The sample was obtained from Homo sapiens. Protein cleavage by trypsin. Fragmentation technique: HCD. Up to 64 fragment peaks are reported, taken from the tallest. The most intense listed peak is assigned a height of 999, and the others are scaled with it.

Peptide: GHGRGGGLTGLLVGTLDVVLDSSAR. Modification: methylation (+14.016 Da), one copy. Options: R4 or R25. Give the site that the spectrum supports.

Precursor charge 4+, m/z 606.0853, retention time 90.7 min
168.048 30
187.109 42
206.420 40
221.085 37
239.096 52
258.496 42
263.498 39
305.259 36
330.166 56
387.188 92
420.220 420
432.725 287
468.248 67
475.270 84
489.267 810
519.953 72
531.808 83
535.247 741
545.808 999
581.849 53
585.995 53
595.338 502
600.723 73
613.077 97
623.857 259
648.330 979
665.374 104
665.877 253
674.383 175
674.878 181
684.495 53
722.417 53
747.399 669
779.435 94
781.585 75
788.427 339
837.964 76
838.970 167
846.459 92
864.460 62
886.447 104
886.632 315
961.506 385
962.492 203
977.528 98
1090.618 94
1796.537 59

The position is R4, as in GHGR[+14.0157]GGGLTGLLVGTLDVVLDSSAR. What is seen for b11++ at 489.267, b12++ at 545.808 and y6 at 648.330 fits R4 and does not fit R25.

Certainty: confident
Labelled peaks:
  330.166 int. TLD
  387.188 int. GTLD
  420.220 y4
  432.725 b10++
  489.267 b11++
  535.247 y5
  545.808 b12++
  595.338 b13++
  623.857 b14++
  648.330 y6
  665.374 b15-H2O++
  665.877 b15-NH3++
  674.383 b15++
  674.878 b15++ M+1
  722.417 b16-NH3++
  747.399 y7
  779.435 y15++
  788.427 b17++
  837.964 b18++
  846.459 y8
  864.460 b10
  961.506 y9
  977.528 b11
  1090.618 b12